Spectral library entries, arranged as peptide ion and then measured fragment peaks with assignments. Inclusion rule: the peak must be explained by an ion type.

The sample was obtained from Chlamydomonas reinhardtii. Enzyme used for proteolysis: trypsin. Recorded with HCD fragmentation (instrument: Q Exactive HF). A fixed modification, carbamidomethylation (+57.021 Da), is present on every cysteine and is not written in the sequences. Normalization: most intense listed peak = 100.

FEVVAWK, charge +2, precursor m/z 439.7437
102.056; 3 (immonium E)
120.081; 100 (immonium F)
129.102; 5 (y1-H2O)
130.087; 5 (y1-NH3)
147.113; 14 (y1)
159.092; 16 (immonium W)
171.149; 4 (VV-CO internal)
199.144; 6 (VV internal)
230.128; 2 (AW-CO internal)
249.123; 38 (a2)
258.125; 5 (AW internal)
270.181; 8 (VVA internal)
277.118; 18 (b2)
310.176; 4 (EVV-H2O internal)
316.166; 3 (y2-NH3)
328.184; 4 (EVV internal)
333.193; 18 (y2)
404.229; 14 (y3)
503.297; 8 (y4)
602.365; 14 (y5)
How sure: almost certain, 99%

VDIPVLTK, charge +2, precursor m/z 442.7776
129.102; 12 (y1-H2O)
130.087; 6 (y1-NH3)
147.113; 16 (y1)
169.133; 23 (PV-CO internal)
183.149; 7 (IP-CO internal)
187.108; 30 (a2)
197.129; 49 (PV internal)
211.144; 8 (IP internal)
215.103; 55 (b2)
215.137; 5 (LT internal)
230.150; 5 (y2-H2O)
248.160; 28 (y2)
279.187; 11 (y5++)
310.213; 32 (IPV internal)
326.169; 5 (DIP internal)
343.234; 5 (y3-H2O)
361.245; 40 (y3)
411.262; 14 (PVLT internal)
423.294; 3 (IPVL internal)
425.238; 9 (b4)
460.313; 7 (y4)
539.354; 8 (y5-H2O)
557.366; 100 (y5)
670.450; 22 (y6)
785.475; 20 (y7)
How sure: almost certain, 99%

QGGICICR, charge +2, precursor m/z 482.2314
101.071; 34 (a1)
112.087; 15 (immonium R-NH3)
133.044; 22 (immonium C(cam))
158.092; 22 (a2)
168.077; 19 (b2-H2O)
175.119; 82 (y1)
186.089; 22 (b2)
335.149; 15 (y2)
448.236; 45 (y3)
473.225; 50 (precursor-H2O++)
608.264; 100 (y4)
778.376; 13 (y6)
835.389; 17 (y7)
How sure: almost certain, 99%

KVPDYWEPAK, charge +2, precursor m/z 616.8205
101.108; 3 (a1)
129.102; 100 (y1-H2O)
130.087; 5 (y1-NH3)
136.076; 3 (immonium Y)
147.113; 11 (y1)
159.091; 8 (immonium W)
200.139; 2 (y2-H2O)
201.124; 6 (y2-NH3)
210.160; 4 (b2-H2O)
211.143; 2 (b2-NH3)
218.150; 4 (y2)
228.171; 6 (b2)
297.192; 1 (y3-H2O)
315.203; 21 (y3)
376.150; 7 (PDY internal)
426.236; 4 (y4-H2O)
444.247; 4 (y4)
503.237; 10 (y8++)
562.228; 3 (PDYW internal)
630.324; 3 (y5)
691.272; 9 (PDYWE internal)
793.387; 7 (y6)
908.421; 5 (y7)
1005.468; 22 (y8)
How sure: almost certain, 99%